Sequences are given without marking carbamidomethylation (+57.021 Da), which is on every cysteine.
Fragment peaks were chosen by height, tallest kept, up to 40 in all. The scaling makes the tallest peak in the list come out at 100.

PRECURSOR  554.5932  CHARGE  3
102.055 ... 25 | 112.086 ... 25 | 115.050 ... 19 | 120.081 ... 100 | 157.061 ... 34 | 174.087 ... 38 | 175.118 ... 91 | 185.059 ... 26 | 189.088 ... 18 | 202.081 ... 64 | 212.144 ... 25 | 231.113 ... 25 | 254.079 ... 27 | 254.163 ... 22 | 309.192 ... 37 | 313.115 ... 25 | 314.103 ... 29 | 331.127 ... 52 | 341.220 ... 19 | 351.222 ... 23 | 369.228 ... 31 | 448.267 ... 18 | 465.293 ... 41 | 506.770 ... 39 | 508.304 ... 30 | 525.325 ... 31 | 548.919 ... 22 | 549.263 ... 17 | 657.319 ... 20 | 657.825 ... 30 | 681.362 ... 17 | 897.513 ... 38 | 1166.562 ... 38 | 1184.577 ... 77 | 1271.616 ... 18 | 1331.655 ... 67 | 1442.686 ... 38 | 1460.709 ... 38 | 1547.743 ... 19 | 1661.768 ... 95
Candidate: NSEFGDDSERPPRR
Confidence: 0.99
Elemental formula: C67H104N24O26
Calculated mass: 1660.7554 Da
Precursor mass error: +1.4 ppm
Backbone bonds with an ion: 9 of 13
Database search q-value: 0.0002
Neutral mass: 1660.758 Da
Peak annotations: 102.055 is Imm-E, 112.086 is Imm-R-NH3, 120.081 is Imm-F, 174.087 is a2, 175.118 is y1, 185.059 is b2-NH3, 202.081 is b2, 254.163 is internal-RP, 313.115 is b3-H2O, 314.103 is b3-NH3, 331.127 is b3, 341.220 is y5++, 506.770 is y8++, 508.304 is y4-NH3, 525.325 is y4, 548.919 is precursor-NH3+++, 657.319 is y11-H2O++, 657.825 is y11-NH3++, 897.513 is y7, 1166.562 is y10-H2O, 1184.577 is y10, 1331.655 is y11, 1442.686 is y12-H2O, 1460.709 is y12, 1547.743 is y13, 1661.768 is precursor

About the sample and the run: Sample conditions: organism: Hordeum vulgare; material: seed embryo; extract: phosphopeptide enrichment (HAMMOC). The proteins were cleaved with trypsin. Acquisition instrument: TripleTOF 5600.